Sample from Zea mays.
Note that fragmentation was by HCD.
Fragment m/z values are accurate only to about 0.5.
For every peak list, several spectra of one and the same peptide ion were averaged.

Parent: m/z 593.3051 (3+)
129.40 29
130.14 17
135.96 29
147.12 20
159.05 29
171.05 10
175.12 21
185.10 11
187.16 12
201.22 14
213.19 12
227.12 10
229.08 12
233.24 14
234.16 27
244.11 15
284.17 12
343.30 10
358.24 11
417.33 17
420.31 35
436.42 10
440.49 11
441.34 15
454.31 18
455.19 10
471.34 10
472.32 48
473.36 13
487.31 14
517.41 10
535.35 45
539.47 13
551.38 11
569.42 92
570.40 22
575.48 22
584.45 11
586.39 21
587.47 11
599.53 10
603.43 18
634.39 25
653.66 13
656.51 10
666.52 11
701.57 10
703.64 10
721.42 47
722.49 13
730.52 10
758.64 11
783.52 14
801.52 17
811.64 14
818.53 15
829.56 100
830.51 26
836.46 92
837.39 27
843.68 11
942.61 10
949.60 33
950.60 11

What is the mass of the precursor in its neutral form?
(m/z − 1.00728) × 3 = 1776.893 Da.

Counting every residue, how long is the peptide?
Residue count: 15.

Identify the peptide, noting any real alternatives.
KLTEPPYLDSVDWSK
Certainty: 0.99

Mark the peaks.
[(147.12, "y1"), (234.16, "y2"), (420.31, "y3"), (535.35, "y4"), (634.39, "y5"), (721.42, "y6"), (836.46, "y7"), (949.60, "y8"), (343.30, "b3"), (472.32, "b4"), (569.42, "b5"), (666.52, "b6"), (829.56, "b7"), (942.61, "b8"), (130.14, "y1-NH3"), (454.31, "b4-H2O"), (551.38, "b5-H2O"), (159.05, "immonium W"), (473.36, "b4+i"), (570.40, "b5+i"), (722.49, "y6+i"), (830.51, "b7+i"), (837.39, "y7+i"), (950.60, "y8+i")]